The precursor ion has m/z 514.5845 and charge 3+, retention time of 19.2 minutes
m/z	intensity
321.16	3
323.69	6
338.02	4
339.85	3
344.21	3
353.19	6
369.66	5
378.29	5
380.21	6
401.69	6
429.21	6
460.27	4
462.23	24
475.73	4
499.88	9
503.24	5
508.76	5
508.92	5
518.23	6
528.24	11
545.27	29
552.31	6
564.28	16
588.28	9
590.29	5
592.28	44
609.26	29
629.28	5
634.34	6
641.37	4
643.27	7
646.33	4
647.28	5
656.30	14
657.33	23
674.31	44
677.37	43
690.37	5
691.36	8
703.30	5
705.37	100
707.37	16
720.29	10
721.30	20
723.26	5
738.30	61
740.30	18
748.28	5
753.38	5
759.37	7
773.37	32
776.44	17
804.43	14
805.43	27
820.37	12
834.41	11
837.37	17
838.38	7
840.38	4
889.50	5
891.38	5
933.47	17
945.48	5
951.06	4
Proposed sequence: GGRTGYLVEM[Oxidation]GETR
ID confidence: probable, 90%
Also possible: nothing close
Modified residues: oxidation on M10 | Calculated mass: 1540.7304 Da | Cleavages seen: 6 of 13
Annotated peaks:
* 353.19 = b7(2+)
* 369.66 = y6(2+)
* 429.21 = b5
* 462.23 = y4
* 475.73 = y8(2+)
* 545.27 = y5-CH4SO
* 564.28 = a6
* 592.28 = b6
* 609.26 = y5
* 674.31 = y6-CH4SO
* 677.37 = a7
* 705.37 = b7
* 720.29 = y6-H2O
* 738.30 = y6
* 773.37 = y7-CH4SO
* 776.44 = a8
* 804.43 = b8
* 837.37 = y7
* 933.47 = b9

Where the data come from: The protease used was trypsin. Source instrument: timsTOF Pro.